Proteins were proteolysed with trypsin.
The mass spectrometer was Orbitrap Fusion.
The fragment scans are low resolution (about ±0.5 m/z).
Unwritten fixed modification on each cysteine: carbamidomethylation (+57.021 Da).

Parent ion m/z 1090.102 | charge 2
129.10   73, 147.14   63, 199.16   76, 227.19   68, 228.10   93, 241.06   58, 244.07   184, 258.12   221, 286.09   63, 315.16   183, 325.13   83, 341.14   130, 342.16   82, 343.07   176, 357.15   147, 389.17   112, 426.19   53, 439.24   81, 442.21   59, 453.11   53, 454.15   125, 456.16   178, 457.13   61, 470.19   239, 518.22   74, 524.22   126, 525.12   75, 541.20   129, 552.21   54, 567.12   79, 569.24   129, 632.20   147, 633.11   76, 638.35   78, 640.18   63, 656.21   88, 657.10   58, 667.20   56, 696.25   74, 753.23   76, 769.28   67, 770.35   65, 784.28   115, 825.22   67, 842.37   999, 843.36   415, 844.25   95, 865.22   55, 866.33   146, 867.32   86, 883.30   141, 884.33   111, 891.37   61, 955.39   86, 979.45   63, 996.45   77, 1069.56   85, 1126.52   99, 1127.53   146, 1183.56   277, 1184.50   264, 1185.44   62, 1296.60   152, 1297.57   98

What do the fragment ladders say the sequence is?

A neutral mass of 2178.189 Da follows from the precursor at m/z 1090.102 with charge 2+.

y ladder (C-terminus first), start = water + proton (19.018):
y1 147.14: +128.12 = K/Q
y3 389.17: +242.03 = a gap (could be E + L/I, or K/Q + N, in either order)
y4 518.22: +129.05 = E
y5 632.20: +113.98 = N
y7 842.37: +210.17 = a gap (could be L/I + P, in either order)
y8 955.39: +113.02 = L/I
y9 1069.56: +114.17 = N
y10 1126.52: +56.96 = G
y11 1183.56: +57.04 = G
y12 1296.60: +113.04 = L/I
Remainder from the last y ion to MH+: 882.60 = a gap (residues unknown)

b series, N-terminal residue first, counted from a proton (1.007):
b2 227.19: +226.18 = a gap (could be E + P, or L/I + L/I, in either order)
b3 341.14: +113.95 = N
b4 470.19: +129.05 = E
b5 569.24: +99.05 = V
b6 656.21: +86.97 = S
b7 784.28: +128.07 = K/Q
b8 883.30: +99.02 = V
b9 996.45: +113.15 = L/I

These singly charged ions give only part of the sequence: (226.18 Da)NEVS(K/Q)VLGGNL(210.17 Da)NE(242.03 Da)(K/Q). Any L could be I.

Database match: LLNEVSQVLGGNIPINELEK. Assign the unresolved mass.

Gap 226.18 -> LL (226.168)
Gap 210.17 -> PI (210.137)
Gap 242.03 -> LE (242.127)
Its calculated mass is 2178.190 Da, and the precursor gives 2178.189.

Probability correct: 0.99
Peak assignments:
mz,ion
842.37,y7+
843.36,y7+ isotope
1183.56,y11+
470.19,b4+
258.12,y2-H2O+
1296.60,y12+
632.20,y5+
866.33,b8-NH3+
883.30,b8+
341.14,b3+
569.24,b5+
541.20,a5+
784.28,b7+
389.17,y3+
1126.52,y10+
1297.57,y12+ isotope
656.21,b6+
867.32,b8-NH3+ isotope
955.39,y8+
1069.56,y9+
638.35,b6-H2O+
996.45,b9+
199.16,a2+
633.11,y5+ isotope
518.22,y4+
129.10,y1-H2O+
227.19,b2+
147.14,y1+
979.45,b9-NH3+
442.21,a4+
552.21,b5-NH3+
453.11,b4-NH3+